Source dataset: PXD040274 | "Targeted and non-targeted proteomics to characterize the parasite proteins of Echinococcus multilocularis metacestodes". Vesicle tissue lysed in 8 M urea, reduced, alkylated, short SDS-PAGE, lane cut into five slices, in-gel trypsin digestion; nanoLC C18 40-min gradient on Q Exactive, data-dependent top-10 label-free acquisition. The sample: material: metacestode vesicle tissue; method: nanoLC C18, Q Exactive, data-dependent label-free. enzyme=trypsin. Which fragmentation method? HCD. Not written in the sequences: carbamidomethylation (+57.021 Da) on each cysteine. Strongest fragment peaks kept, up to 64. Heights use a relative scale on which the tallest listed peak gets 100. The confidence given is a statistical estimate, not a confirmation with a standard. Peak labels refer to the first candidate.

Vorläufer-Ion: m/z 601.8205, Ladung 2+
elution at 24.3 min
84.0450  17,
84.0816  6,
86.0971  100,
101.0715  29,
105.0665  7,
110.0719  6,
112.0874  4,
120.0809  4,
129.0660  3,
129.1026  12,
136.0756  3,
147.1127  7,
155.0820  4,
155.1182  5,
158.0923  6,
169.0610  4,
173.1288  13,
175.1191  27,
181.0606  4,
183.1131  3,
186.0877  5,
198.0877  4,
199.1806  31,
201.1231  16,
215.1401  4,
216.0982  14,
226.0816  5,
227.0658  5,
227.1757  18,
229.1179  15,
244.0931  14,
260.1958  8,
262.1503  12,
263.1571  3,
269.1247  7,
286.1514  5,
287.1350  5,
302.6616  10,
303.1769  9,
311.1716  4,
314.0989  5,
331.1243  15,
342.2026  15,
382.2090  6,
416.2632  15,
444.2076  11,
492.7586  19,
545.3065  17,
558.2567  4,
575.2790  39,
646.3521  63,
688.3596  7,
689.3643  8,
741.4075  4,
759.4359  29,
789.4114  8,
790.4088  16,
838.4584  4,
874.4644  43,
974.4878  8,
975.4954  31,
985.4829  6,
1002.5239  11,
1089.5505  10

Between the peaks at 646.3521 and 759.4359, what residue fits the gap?
Difference 113.0838, in line with leucine or isoleucine (L/I) (residue mass 113.0841).

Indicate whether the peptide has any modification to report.
No, none to report.

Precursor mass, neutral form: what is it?
First m/z − 1.00728, then × 2: 1201.626 Da.

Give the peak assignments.
- 84.0450: imm(E-H2O)
- 86.0971: imm(L/I)
- 101.0715: imm(Q)
- 112.0874: imm(R-NH3)
- 158.0923: y1-NH3
- 173.1288: a2
- 175.1191: y1
- 183.1131: b2-H2O
- 198.0877: int SQ-H2O
- 201.1231: b2
- 215.1401: int IT
- 216.0982: int SQ
- 229.1179: int DI
- 244.0931: int QD
- 286.1514: y2-NH3
- 303.1769: y2
- 311.1716: b3-H2O
- 331.1243: int SQD
- 416.2632: y3
- 444.2076: b4
- 492.7586: y8-H2O++
- 545.3065: y4
- 646.3521: y5
- 759.4359: y6
- 874.4644: y7
- 985.4829: y8-NH3
- 1002.5239: y8
- 1089.5505: y9

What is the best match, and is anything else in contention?
LSQDITELQR
Conf.: very strong, 99%
Probably mixed in: LLGQTIPSESR (2+), giving b2 227.1757, y2 262.1503, y5 575.2790, y6 688.3596, y7 789.4114, y9 974.4878